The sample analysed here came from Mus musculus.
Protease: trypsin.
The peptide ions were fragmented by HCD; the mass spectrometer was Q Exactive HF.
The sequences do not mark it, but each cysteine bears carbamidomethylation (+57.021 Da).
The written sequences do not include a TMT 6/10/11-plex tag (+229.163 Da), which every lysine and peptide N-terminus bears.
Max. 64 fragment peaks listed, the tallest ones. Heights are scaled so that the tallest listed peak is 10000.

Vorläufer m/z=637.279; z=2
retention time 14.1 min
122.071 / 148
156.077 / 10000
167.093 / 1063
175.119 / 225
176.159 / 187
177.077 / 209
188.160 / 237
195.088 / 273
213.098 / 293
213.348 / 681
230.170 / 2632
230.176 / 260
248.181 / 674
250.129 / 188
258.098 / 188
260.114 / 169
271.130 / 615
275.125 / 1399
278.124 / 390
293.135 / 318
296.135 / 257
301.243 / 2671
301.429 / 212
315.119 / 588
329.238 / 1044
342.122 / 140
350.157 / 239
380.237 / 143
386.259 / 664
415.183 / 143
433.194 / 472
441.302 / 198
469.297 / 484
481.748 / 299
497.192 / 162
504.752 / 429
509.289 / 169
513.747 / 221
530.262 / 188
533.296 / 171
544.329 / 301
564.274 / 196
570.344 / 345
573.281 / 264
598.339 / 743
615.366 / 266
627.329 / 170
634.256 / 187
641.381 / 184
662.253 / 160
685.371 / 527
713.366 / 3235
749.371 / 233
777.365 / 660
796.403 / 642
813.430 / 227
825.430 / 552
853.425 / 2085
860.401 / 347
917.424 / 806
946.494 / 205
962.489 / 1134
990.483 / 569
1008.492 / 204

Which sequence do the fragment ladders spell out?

Since the precursor at m/z 637.279 has charge 2+, its neutral mass is 1272.543 Da.

y series from the C-terminal end, starting value H2O + H+ (19.018):
y1 156.077: +137.059 = H
y2 293.135: +137.058 = H
y3 350.157: +57.022 = G
y4 497.192: +147.035 = M(+15.99)
End of the y ladder to MH+: 776.36 = an unresolved gap

b ladder (N-terminus first), start = proton (1.007):
b1 329.238: +328.231 = V with the terminal +229.16
b2 386.259: +57.021 = G
b3 533.296: +147.037 = M(+15.99)
b5 777.365: +244.069 = a gap, perhaps D + E, or M(+15.99) + P

These steps get as far as VGM(ox)(244.069 Da)M(ox)GHH, leaving the gaps open.

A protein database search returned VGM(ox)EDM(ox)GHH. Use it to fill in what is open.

The gap of 244.069 is ED, calculated 244.070.
Total: 1272.543 Da calculated, 1272.543 Da from the precursor.

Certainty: very high, 99%
Fragment ions:
- 156.08: y1
- 713.37: b5-CH4SO
- 301.24: a1
- 230.17: whole tag
- 275.13: y2-H2O
- 329.24: b1
- 917.42: b7-CH4SO
- 598.34: b4-CH4SO
- 386.26: b2
- 777.37: b5
- 469.30: b3-CH4SO
- 433.19: y4-CH4SO
- 860.40: b6-CH4SO
- 293.14: y2
- 350.16: y3
- 749.37: a5
- 533.30: b3
- 497.19: y4
- 342.12: int. M(ox)GH